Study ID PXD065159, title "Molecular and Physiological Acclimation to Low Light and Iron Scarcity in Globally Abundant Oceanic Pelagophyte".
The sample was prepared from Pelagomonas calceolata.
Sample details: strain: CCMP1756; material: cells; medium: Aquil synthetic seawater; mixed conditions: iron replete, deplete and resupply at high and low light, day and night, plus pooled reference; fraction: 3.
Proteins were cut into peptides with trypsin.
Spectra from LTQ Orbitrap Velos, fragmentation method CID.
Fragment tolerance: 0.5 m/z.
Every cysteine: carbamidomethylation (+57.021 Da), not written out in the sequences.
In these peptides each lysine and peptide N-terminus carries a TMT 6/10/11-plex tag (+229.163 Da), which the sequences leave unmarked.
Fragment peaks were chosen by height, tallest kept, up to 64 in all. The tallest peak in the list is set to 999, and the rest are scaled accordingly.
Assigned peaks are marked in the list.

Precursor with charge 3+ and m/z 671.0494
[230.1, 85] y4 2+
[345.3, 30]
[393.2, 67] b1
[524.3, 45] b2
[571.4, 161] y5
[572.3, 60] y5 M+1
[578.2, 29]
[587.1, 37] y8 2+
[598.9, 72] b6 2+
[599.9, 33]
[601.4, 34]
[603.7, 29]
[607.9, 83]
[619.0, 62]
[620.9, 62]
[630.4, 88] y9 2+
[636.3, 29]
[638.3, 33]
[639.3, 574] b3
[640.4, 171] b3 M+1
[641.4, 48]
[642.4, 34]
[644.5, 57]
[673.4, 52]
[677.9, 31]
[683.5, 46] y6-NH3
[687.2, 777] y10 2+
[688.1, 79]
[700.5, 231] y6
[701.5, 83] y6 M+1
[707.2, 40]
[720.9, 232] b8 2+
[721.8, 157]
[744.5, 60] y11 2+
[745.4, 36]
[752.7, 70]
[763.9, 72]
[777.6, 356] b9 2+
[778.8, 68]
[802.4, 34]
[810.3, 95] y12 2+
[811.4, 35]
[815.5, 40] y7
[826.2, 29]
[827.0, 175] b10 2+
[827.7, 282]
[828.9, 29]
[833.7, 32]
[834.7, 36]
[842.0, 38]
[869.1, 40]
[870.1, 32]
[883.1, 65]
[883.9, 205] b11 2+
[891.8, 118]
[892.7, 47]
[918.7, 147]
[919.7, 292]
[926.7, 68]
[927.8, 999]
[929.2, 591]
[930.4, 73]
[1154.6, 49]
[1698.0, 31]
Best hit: YMDLSKDELVLAR
Estimated probability: 0.99
Lower-ranked matches: n/a
Mods: only the fixed ones; Chemical formula: C84[13C]8H153N19[15N]2O26S; Calculated mass: 2010.1225 Da; Error: +1.9 ppm; Bonds covered: 11 of 12; Protein match: Uncharacterized protein (PECAL_1P14620, A0A8J2S5U7); Residues: 171-183; Taxon: Pelagomonas calceolata; Precursor neutral mass: 2010.126 Da; Order taken from the database: A12-R13